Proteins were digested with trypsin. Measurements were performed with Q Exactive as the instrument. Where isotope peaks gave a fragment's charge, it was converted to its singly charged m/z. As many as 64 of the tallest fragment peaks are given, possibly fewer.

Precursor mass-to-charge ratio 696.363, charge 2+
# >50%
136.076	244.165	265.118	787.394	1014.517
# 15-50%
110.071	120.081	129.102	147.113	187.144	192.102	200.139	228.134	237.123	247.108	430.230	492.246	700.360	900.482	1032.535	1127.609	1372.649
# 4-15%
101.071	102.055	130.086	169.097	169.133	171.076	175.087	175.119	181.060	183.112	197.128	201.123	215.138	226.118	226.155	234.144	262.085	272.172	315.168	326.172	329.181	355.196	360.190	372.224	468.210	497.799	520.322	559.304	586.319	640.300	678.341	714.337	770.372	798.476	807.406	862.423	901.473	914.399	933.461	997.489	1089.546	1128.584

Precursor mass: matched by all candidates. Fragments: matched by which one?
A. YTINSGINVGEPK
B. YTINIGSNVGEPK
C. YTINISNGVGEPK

The answer is C.

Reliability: near certain, 99%
Fragment annotation:
mz,ion
787.394,y8
136.076,imm. Y
244.165,y2
1014.517,y10
265.118,b2
237.123,a2
228.134,internal-IN
247.108,b2-H2O
187.144,internal-TI-CO
1127.609,y11
900.482,y9
430.230,y4
147.113,y1
129.102,y1-H2O
700.360,y7
200.139,internal-IN-CO
492.246,b4
586.319,y6
360.190,b3-H2O
226.155,y2-H2O
197.128,internal-TI-H2O
329.181,internal-TIN
215.138,internal-TI
102.055,imm. E
355.196,y3-H2O
997.489,y10-NH3
183.112,internal-IS-H2O
130.086,y1-NH3
770.372,y8-NH3
201.123,internal-IS
315.168,internal-NIS